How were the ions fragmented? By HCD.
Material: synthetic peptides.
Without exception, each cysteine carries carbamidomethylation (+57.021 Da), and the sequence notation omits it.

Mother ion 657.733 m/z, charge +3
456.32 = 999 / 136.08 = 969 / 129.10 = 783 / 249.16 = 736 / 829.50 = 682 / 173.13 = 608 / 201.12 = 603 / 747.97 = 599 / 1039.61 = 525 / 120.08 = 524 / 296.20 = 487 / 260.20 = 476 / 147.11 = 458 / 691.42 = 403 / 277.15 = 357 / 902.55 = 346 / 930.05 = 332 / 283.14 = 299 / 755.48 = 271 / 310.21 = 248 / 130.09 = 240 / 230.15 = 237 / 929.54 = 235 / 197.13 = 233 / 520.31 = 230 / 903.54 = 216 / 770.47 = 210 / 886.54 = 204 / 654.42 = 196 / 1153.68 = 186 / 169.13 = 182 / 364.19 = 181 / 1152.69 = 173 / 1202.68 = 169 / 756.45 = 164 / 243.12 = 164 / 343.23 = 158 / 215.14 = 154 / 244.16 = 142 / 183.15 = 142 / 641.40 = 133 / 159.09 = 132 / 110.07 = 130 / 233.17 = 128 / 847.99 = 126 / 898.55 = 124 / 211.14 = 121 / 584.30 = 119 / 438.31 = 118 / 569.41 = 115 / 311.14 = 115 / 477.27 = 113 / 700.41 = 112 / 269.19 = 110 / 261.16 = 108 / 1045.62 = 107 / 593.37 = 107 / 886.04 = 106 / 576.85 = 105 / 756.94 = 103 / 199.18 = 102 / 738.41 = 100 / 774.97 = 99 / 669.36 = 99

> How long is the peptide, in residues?
It contains 16 residues.

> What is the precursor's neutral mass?
From (m/z − 1.00728) × 3 we get 1970.177 Da.

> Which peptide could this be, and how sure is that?
LSLYLTKIHFWLPVLK
Match probability: 0.99

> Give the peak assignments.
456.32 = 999 [y(4)] / 136.08 = 969 [imm Y] / 129.10 = 783 [y(1)-H2O] / 249.16 = 736 [int. LY-CO] / 829.50 = 682 [y(13)^2] / 173.13 = 608 [a(2)] / 201.12 = 603 [b(2)] / 747.97 = 599 [y(12)^2] / 1039.61 = 525 [y(8)] / 120.08 = 524 [imm F] / 296.20 = 487 [b(3)-H2O] / 260.20 = 476 [y(2)] / 147.11 = 458 [y(1)] / 691.42 = 403 [y(11)^2] / 277.15 = 357 [int. LY] / 902.55 = 346 [y(7)] / 930.05 = 332 [?] / 283.14 = 299 [?] / 755.48 = 271 [y(6)] / 310.21 = 248 [int. LPV] / 130.09 = 240 [y(1)-NH3] / 230.15 = 237 [int. TK] / 929.54 = 235 [y(15)^2] / 197.13 = 233 [int. PV] / 520.31 = 230 [y(8)^2] / 903.54 = 216 [?] / 770.47 = 210 [?] / 886.54 = 204 [y(14)^2 isotope] / 654.42 = 196 [?] / 1153.68 = 186 [?] / 169.13 = 182 [int. PV-CO] / 364.19 = 181 [int. SLY] / 1152.69 = 173 [y(9)] / 1202.68 = 169 [?] / 756.45 = 164 [?] / 243.12 = 164 [?] / 343.23 = 158 [int. LTK] / 215.14 = 154 [int. LT] / 244.16 = 142 [?] / 183.15 = 142 [int. LP-CO] / 641.40 = 133 [?] / 159.09 = 132 [imm W] / 110.07 = 130 [imm H] / 233.17 = 128 [?] / 847.99 = 126 [b(14)-NH3^2] / 898.55 = 124 [?] / 211.14 = 121 [int. LP] / 584.30 = 119 [int. IHFW] / 438.31 = 118 [?] / 569.41 = 115 [y(5)] / 311.14 = 115 [?] / 477.27 = 113 [b(4)] / 700.41 = 112 [?] / 269.19 = 110 [?] / 261.16 = 108 [?] / 1045.62 = 107 [?] / 593.37 = 107 [?] / 886.04 = 106 [y(14)^2] / 576.85 = 105 [y(9)^2] / 756.94 = 103 [?] / 199.18 = 102 [?] / 738.41 = 100 [?] / 774.97 = 99 [?] / 669.36 = 99 [?]

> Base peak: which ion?
You are looking at y(4) at m/z 456.32, which corresponds to the last 4 residues (PVLK), charge 1+.

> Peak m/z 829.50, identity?
The peak at m/z 829.50 is assigned to y(13)^2, which represents the last 13 residues (YLTKIHFWLPVLK), charge 2+.